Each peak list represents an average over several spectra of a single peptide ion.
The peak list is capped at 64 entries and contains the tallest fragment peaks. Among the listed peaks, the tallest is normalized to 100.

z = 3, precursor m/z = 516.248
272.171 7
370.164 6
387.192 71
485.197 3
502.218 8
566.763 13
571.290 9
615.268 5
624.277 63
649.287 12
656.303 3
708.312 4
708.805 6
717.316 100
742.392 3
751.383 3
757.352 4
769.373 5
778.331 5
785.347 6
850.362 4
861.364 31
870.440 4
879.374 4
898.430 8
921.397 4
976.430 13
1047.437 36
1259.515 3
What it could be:
  LWDRPTEFDPDR 99%
Molecular formula: C69H99N19O22
Intensity explained: 85%
Bonds covered: 9 of 11
Residues the ladder does not order: P10-R12
Annotation:
y3 +PDR 387.192
y4 +D 502.218
y5 +F 649.287
y6 +E 778.331
y7 +T 879.374
y8 +P 976.430
y9²⁺ +R 566.763
y10²⁺ +D 624.277
y11²⁺ +W 717.316
b4 571.290
b7 +PTE 898.430
y3-NH3 370.164
y4-NH3 485.197
y7-H2O 861.364
y10-H2O²⁺ 615.268
y11-H2O²⁺ 708.312
y11-NH3²⁺ 708.805
b6-H2O 751.383
a2 272.171
a7 870.440

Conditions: organism=Zea mays. Method used for fragmentation: CID.